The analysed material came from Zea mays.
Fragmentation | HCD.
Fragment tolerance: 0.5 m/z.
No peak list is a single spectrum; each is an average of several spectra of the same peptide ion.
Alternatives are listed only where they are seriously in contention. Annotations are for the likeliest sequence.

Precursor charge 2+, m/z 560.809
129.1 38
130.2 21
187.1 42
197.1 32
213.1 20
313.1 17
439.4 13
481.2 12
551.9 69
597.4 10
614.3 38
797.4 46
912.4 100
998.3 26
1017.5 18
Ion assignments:
- 551.9: precursor-H2O²⁺
- 797.4: y7
- 912.4: y8
Leading candidate: HADAIPVLER [uncertain]